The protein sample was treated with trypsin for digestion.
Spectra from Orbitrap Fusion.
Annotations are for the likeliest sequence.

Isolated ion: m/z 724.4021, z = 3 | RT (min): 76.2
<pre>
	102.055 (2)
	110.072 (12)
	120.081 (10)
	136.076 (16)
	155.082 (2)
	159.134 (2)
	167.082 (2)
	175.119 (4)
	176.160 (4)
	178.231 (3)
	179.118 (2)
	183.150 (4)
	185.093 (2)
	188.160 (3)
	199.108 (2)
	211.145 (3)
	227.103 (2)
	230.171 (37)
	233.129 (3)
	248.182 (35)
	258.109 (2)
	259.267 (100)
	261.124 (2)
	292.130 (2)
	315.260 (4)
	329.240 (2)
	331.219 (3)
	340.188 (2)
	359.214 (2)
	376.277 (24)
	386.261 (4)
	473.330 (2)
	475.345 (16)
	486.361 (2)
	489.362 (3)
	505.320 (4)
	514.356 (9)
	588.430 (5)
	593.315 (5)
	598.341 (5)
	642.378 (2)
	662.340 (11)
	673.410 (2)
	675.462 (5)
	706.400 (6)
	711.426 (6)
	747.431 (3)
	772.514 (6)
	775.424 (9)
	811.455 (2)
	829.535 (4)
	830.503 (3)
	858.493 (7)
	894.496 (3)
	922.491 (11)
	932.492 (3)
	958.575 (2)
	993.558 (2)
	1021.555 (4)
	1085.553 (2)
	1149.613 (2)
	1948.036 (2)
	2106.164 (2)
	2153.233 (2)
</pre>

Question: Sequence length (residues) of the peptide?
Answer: 15 residues long.

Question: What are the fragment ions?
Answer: 376.28 is y1 +K(+229.16); 475.35 is y2 +V; 588.43 is y3 +I; 675.46 is y4 +S; 772.51 is y5 +P; 829.54 is y6 +G; 958.58 is y7 +E; 329.24 is b1 +(+229.16)-V; 386.26 is b2 +G; 662.34 is b4 +M(+15.99)E; 775.42 is b5 +L; 922.49 is b6 +F; 1085.55 is b7 +Y; 598.34 is b4-CH4SO; 711.43 is b5-CH4SO; 858.49 is b6-CH4SO; 1021.56 is b7-CH4SO; 1149.61 is b8-CH4SO; 747.43 is a5; 894.50 is a6; 102.06 is Imm-E; 120.08 is Imm-F; 136.08 is Imm-Y; 230.17 is tag ion

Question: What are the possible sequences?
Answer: (+229.16)-VGM(+15.99)ELFYQEGPSIVK(+229.16)
Match probability: 0.99

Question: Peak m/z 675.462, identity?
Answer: The annotation at m/z 675.462 is y4, which stands for the last 4 residues (SIVK), charge 1+.

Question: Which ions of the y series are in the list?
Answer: y1, y2, y3, y4, y5, y6 and y7.